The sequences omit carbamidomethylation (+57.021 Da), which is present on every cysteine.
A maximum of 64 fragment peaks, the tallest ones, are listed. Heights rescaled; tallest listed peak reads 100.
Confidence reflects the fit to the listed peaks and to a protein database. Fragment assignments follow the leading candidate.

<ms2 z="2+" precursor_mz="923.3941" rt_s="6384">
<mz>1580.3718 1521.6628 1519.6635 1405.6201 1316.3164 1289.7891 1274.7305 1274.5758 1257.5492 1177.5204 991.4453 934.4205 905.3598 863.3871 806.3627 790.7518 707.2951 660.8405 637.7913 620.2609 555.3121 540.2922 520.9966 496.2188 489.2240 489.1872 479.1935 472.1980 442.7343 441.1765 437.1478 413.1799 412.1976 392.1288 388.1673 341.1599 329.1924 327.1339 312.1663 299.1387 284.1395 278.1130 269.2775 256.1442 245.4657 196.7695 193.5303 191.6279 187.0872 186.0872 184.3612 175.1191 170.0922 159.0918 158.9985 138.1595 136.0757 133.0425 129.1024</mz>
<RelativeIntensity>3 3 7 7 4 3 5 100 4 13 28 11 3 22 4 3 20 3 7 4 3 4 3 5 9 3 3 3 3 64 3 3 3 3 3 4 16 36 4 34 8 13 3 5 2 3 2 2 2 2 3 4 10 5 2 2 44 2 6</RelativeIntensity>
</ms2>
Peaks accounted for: Imm-Y = 136.08 | b(3) = 327.13 | a(3) = 299.14 | y(12) = 1519.66 | y(1) = 175.12 | Imm-C(cam) = 133.04
Likeliest peptide: DPNDYVCHSYSYGLR (prob. 0.60) / something else (prob. 0.40)
Precursor neutral mass: 1844.774 Da

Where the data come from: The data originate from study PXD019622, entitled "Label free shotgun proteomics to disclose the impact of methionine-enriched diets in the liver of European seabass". Source organism: Dicentrarchus labrax. Experimental condition: material: liver; time: 85 days of feeding. The digest was prepared with trypsin. Mass spectrometer: Q Exactive.